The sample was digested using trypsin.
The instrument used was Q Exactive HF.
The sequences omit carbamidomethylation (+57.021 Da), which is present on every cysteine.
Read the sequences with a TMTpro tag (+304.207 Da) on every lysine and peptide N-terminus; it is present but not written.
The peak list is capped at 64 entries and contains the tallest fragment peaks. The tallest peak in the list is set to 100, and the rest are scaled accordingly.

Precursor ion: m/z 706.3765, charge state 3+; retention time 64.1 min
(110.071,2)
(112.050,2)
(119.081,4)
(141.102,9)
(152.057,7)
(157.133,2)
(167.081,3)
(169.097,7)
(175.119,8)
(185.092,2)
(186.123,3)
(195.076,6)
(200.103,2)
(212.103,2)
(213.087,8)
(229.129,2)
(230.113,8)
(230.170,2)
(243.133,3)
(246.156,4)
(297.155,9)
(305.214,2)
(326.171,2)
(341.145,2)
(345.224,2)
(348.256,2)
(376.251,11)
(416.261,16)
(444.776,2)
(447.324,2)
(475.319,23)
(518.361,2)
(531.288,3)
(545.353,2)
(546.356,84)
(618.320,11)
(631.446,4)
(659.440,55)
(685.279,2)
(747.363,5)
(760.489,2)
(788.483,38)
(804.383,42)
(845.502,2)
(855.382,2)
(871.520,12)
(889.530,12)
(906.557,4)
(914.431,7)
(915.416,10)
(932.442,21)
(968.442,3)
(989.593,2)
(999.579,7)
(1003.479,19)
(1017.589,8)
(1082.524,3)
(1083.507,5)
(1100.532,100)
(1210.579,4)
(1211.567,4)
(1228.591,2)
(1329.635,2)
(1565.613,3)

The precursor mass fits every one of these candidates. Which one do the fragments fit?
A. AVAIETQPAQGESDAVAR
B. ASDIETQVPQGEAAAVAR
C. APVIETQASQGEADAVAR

AVAIETQPAQGESDAVAR, labeled A. Matches among the b and y ions: 20 for A, 5 for B and 7 for C.

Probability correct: 99%
Identified fragments:
141.102,int(PA-CO)
169.097,int(PA)
175.119,y1
200.103,int(AQ)
212.103,int(TQ-H2O)
229.129,y2-NH3
230.113,int(TQ)
243.133,int(IE)
246.156,y2
297.155,int(QPA)
305.214,whole tag
345.224,y3
348.256,a1
376.251,b1
416.261,y4
447.324,a2
475.319,b2
518.361,a3
531.288,y5
546.356,b3
618.320,y6
631.446,a4
659.440,b4
747.363,y7
760.489,a5
788.483,b5
804.383,y8
871.520,b6-H2O
889.530,b6
914.431,y9-H2O
915.416,y9-NH3
932.442,y9
989.593,a7
999.579,b7-H2O
1003.479,y10
1017.589,b7
1082.524,y11-H2O
1083.507,y11-NH3
1100.532,y11
1210.579,y12-H2O
1211.567,y12-NH3
1228.591,y12
1329.635,y13